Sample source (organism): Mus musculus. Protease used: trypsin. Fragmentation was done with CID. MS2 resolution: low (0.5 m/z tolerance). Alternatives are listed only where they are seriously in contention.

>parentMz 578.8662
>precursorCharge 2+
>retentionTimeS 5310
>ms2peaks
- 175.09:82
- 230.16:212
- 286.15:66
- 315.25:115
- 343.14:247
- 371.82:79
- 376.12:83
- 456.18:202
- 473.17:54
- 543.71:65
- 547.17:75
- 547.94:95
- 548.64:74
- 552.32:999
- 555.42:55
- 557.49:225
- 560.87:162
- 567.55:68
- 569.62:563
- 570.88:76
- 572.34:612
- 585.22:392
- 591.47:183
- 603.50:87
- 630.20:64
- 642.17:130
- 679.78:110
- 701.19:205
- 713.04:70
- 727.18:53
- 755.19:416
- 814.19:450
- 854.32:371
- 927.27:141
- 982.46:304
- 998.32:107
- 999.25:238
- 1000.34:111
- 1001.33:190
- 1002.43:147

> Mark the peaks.
y5+ at 572.34; parent-H2O++ at 569.62; y7+ at 814.19; b5+ at 755.19; b3+ at 585.22; b6+ at 854.32; b7+ at 982.46; b1+ at 343.14; y6+ at 701.19; b2+ at 456.18; b4+ at 642.17; a1+ at 315.25; y1+ at 175.09; y2-NH3+ at 286.15; a5+ at 727.18

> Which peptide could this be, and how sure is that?
1. [+229.1629]-LLEGIVQR (prob. 99%)

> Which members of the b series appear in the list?
b1, b2, b3, b4, b5, b6 and b7.

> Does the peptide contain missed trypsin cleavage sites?
There are none.

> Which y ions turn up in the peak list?
y1, y5, y6 and y7.